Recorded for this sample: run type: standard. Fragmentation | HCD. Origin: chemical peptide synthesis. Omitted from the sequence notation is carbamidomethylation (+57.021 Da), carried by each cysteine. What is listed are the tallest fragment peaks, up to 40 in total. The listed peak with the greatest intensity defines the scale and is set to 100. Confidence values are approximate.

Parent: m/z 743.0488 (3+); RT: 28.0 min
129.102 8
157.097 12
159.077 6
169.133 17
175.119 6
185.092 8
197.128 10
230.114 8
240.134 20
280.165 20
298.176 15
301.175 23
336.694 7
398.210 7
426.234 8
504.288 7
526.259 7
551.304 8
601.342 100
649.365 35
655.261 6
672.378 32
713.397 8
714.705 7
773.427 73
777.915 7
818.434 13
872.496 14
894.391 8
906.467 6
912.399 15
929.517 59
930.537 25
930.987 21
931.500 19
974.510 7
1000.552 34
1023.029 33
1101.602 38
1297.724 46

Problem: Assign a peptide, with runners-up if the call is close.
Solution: GSLGTGAEEGAPVTAGVTAPGGKSR (99%)

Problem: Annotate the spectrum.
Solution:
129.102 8 int. GV-CO
157.097 12 int. GV
159.077 6 int. GT
169.133 17 int. PV-CO
175.119 6 y1
185.092 8 ?
197.128 10 int. PV
230.114 8 int. TGA
240.134 20 b3-H2O
280.165 20 int. PVT-H2O
298.176 15 int. PVT
301.175 23 y6²⁺
336.694 7 y7²⁺
398.210 7 ?
426.234 8 int. PVTAG
504.288 7 y5
526.259 7 b7-H2O
551.304 8 y12²⁺
601.342 100 y6
649.365 35 y14²⁺
655.261 6 ?
672.378 32 y7
713.397 8 y16²⁺
714.705 7 ?
773.427 73 y8
777.915 7 y17²⁺
818.434 13 ?
872.496 14 y9
894.391 8 ?
906.467 6 y20²⁺
912.399 15 b11-H2O
929.517 59 y10
930.537 25 ?
930.987 21 ?
931.500 19 ?
974.510 7 ?
1000.552 34 y11
1023.029 33 ?
1101.602 38 y12
1297.724 46 y14

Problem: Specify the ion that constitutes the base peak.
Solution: That peak, m/z 601.342, is y6: the last 6 residues (PGGKSR), charge 1+.

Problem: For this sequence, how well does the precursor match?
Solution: The mass error is +0.2 ppm, as the calculated m/z is 743.0486.

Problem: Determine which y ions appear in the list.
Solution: y1, y5, y6, y7, y8, y9, y10, y11, y12, y14, y16, y17 and y20.